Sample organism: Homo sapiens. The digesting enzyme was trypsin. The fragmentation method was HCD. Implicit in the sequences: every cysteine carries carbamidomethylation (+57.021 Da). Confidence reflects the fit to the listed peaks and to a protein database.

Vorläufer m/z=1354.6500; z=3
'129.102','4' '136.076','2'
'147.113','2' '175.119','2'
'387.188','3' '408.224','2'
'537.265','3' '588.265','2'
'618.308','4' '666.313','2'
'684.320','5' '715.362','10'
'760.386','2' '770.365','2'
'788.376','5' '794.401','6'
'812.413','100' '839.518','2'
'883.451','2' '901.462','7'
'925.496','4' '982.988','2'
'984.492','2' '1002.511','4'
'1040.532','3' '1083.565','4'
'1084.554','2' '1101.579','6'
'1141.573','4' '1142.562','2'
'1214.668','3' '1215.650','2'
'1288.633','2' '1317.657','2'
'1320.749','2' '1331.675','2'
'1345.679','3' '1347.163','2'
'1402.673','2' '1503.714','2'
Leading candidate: AASKDDSIITVLTGNGDYYSSGNDLTNFTDIPPGGVEEK selected as M+1
Estimated probability: 0.75
Not ruled out: AASKDDSIITVLTGN(deam)GDYYSSGNDLTNFTDIPPGGVEEK (0.10)
The 1 Da shift has two readings: isotope or deamidation.
Protein match: Enoyl-CoA delta isomerase 2 (ECI2, O75521)
Position in protein: 178-216
Ions assigned (best match): 129.102 (y1-H2O) | 136.076 (immonium Y) | 147.113 (y1) | 387.188 (y3-H2O) | 408.224 (int. PPGGV) | 537.265 (int. PPGGVE) | 588.265 (b6) | 618.308 (y6) | 715.362 (y7) | 760.386 (a8) | 770.365 (b8-H2O) | 788.376 (b8) | 794.401 (y8-H2O) | 812.413 (y8) | 883.451 (b9-H2O) | 901.462 (b9) | 925.496 (y9) | 984.492 (b10-H2O) | 1002.511 (b10) | 1040.532 (y10) | 1083.565 (b11-H2O) | 1084.554 (b11-NH3) | 1101.579 (b11) | 1141.573 (y11) | 1214.668 (b12) | 1288.633 (y12) | 1402.673 (y13)